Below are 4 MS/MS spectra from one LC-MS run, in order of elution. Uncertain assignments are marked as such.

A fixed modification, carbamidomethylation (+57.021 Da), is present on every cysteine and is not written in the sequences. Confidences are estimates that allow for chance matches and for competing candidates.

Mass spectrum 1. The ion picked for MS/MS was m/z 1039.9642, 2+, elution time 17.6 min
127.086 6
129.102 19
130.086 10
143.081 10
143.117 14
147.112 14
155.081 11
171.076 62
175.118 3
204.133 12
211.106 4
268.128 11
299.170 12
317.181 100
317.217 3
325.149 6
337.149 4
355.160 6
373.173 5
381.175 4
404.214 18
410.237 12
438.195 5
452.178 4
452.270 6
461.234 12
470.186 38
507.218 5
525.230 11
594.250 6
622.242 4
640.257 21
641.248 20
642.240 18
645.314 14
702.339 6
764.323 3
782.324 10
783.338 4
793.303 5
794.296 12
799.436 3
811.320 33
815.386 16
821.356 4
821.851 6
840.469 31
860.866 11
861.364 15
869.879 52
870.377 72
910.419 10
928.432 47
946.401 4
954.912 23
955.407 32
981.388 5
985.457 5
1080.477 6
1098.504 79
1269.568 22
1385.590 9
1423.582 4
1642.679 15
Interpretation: unassigned
Measured neutral mass: 2077.914 Da

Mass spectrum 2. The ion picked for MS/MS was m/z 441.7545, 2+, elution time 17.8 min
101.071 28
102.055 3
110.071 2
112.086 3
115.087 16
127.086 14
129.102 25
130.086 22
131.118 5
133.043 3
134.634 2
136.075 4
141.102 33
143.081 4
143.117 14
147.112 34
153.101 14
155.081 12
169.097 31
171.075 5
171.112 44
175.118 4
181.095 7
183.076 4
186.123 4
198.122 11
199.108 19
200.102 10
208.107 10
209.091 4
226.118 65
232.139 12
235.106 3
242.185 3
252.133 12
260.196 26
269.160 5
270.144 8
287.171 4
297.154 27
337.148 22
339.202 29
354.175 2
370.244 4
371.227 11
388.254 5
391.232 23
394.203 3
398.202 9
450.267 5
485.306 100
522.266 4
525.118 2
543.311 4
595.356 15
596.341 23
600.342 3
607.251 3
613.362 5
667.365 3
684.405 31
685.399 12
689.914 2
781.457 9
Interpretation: TPAQPQLK (secure)
Intensity explained: 74%; Bonds covered: 7 of 7; Measured neutral mass: 881.494 Da
Identified fragments: 101.07 immonium Q, 129.10 y1-H2O, 130.09 y1-NH3, 141.10 internal PA-CO, 147.11 y1, 169.10 internal PA, 171.11 a2, 181.10 b2-H2O, 198.12 internal QP-CO, 199.11 b2, 200.10 internal AQ, 226.12 internal QP, 242.19 y2-H2O, 252.13 b3-H2O, 260.20 y2, 270.14 b3, 297.15 internal PAQ, 339.20 internal PQL, 354.18 internal QPQ, 370.24 y3-H2O, 371.23 y3-NH3, 388.25 y3, 391.23 y7++, 398.20 b4, 485.31 y4, 522.27 internal PAQPQ, 596.34 y5-NH3, 613.36 y5, 684.41 y6, 781.46 y7

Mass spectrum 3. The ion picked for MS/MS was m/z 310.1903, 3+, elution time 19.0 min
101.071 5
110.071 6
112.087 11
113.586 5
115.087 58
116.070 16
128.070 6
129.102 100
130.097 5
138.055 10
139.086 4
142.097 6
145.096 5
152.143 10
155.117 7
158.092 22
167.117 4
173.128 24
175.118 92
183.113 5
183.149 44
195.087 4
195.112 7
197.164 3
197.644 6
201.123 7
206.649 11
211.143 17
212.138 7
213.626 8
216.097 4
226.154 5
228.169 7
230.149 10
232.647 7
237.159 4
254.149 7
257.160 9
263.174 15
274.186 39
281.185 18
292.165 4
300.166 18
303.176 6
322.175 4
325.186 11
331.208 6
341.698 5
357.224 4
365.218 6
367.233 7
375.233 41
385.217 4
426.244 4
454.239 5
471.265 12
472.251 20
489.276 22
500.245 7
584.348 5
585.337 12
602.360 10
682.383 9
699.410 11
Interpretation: TKPLNTVR (secure)
Intensity explained: 40%; Bonds covered: 6 of 7; Measured neutral mass: 927.549 Da
Identified fragments: 112.09 immonium R-NH3, 158.09 y1-NH3, 175.12 y1, 212.14 b2-H2O, 230.15 b2, 257.16 y2-NH3, 274.19 y2, 325.19 internal PLN, 341.70 y6-NH3++, 357.22 y3-H2O, 375.23 y3, 471.27 y4-H2O, 472.25 y4-NH3, 489.28 y4, 584.35 y5-H2O, 585.34 y5-NH3, 602.36 y5, 682.38 y6-NH3, 699.41 y6

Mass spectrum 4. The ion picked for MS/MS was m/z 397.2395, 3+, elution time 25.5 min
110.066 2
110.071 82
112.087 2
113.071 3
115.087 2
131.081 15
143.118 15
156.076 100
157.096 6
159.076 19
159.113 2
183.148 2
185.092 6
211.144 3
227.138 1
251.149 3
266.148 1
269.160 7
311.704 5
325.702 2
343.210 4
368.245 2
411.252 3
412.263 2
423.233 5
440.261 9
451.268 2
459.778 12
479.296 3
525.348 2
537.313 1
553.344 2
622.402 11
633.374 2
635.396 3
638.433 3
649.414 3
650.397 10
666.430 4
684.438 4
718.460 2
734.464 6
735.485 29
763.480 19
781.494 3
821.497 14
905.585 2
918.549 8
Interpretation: ALLAPGLNAPPR (probable)
Intensity explained: 9%; Bonds covered: 3 of 11; Measured neutral mass: 1188.697 Da
Identified fragments: 112.09 immonium R-NH3, 423.23 y4-NH3, 440.26 y4, 821.50 b9, 918.55 b10

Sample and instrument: Sample from Homo sapiens. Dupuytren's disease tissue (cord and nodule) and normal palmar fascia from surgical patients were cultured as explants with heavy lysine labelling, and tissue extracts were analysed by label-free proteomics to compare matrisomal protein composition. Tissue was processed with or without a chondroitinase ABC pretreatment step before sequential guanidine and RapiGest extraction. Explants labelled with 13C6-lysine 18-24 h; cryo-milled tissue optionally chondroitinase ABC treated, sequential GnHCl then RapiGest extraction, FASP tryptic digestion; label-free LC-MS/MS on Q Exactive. Conditions of this sample: material: normal palmar fascia explant tissue; clinical group: normal (carpal tunnel surgery control). Protease: trypsin. Measured on Q Exactive.